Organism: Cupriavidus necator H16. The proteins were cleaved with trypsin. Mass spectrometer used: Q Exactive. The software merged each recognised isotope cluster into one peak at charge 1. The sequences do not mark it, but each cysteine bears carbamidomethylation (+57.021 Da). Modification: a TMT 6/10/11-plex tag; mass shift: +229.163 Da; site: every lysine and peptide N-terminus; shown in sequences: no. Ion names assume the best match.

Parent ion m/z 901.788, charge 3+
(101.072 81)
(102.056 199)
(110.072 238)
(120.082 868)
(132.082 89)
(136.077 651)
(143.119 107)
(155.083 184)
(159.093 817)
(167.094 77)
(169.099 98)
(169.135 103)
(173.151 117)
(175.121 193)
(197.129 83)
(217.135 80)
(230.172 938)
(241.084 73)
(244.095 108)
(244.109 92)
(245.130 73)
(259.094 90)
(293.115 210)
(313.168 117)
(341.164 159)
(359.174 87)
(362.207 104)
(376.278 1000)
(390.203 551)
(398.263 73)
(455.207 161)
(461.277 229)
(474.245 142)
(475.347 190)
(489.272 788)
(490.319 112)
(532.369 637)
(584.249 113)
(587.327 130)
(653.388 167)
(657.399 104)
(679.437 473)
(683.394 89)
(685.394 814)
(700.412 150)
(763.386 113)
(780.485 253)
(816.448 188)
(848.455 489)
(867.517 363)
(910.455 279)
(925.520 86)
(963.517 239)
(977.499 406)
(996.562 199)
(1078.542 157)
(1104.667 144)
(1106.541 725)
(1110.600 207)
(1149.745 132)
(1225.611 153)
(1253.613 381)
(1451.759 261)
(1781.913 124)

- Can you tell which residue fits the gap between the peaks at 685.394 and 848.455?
  With a residue mass of 163.063, tyrosine (Y) matches the gap of 163.061.

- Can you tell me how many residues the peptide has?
  Peptide length = 19 residues.

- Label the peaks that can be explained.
  376.278 → y1
230.172 → whole tag
120.082 → imm F
159.093 → imm W
685.394 → b4
489.272 → b2
1106.541 → b7
136.077 → imm Y
532.369 → y3
390.203 → b1
848.455 → b5
679.437 → y4
977.499 → b6
1253.613 → b8
867.517 → y6
780.485 → y5
461.277 → a2
293.115 → internal-YE
1110.600 → y8
996.562 → y7
102.056 → imm E
475.347 → y2
155.083 → internal-PG
455.207 → internal-PGWN
341.164 → internal-PGW
1078.542 → a7
1225.611 → a8
584.249 → internal-PGWNE
244.095 → internal-NE
362.207 → a1
657.399 → a4
169.135 → internal-VP-CO
244.109 → internal-GW
259.094 → internal-EE
197.129 → internal-VP
217.135 → internal-FP-CO
241.084 → internal-EE-H2O
245.130 → internal-FP

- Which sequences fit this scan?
  CVPVYEEFPGWNESTFGVK
How sure: 0.99